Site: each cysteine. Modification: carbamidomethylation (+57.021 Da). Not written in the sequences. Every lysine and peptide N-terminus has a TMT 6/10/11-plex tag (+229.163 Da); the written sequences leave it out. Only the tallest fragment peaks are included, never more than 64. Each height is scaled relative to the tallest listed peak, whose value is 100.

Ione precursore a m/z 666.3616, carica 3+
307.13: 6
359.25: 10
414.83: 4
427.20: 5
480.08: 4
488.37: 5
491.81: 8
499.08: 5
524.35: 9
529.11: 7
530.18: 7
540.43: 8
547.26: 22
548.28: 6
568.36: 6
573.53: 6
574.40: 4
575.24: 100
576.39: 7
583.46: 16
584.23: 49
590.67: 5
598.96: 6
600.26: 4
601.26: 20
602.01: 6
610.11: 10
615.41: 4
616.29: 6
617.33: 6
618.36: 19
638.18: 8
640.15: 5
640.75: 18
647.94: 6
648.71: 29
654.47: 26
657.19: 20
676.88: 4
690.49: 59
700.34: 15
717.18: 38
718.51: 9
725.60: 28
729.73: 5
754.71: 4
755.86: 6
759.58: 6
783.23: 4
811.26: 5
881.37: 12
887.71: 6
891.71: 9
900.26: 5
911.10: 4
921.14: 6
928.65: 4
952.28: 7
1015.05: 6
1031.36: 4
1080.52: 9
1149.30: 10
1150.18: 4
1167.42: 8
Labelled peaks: {"547.26": "y(3) +NGK", "618.36": "y(4) +A", "615.41": "y(10)^2+", "881.37": "b(5)", "1080.52": "b(7) +AQ", "1167.42": "b(8) +S", "584.23": "b(8)^2+", "640.75": "b(9)^2+ +I", "690.49": "b(10)^2+ +V", "601.26": "y(4)-NH3", "700.34": "y(5)-NH3", "491.81": "b(7)-H3PO4^2+", "575.24": "b(8)-H2O^2+", "676.88": "b(11)-H3PO4^2+", "717.18": "b(11)-H2O^2+ or y(5)", "548.28": "y(3) 13C"}
Match: ELS(+79.97)EIAQSIVANGK
Assignment confidence: firm, 99%
Not ruled out: nothing close
Modified residues: phosphorylation on S3
Chemical formula: C78[13C]8H148N19[15N]2O30P
Precursor mass error: -0.9 ppm
Intensity explained: 51%
Backbone bonds with an ion: 7 of 13
Source protein: Fructose-bisphosphate aldolase B (ALDOB, P05062)
Location: 15-28
Observed mass: 1996.063 Da

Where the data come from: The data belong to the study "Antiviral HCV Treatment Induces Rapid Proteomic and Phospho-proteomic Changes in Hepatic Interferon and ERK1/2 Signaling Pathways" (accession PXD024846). The sample was prepared from Homo sapiens. Conditions of this sample: material: liver biopsy; clinical group: chronic hepatitis C virus infection; treatment: before and after direct-acting antiviral therapy mixed in TMT plex. These spectra were measured on Orbitrap Fusion. MS2 resolution: low (0.5 m/z tolerance).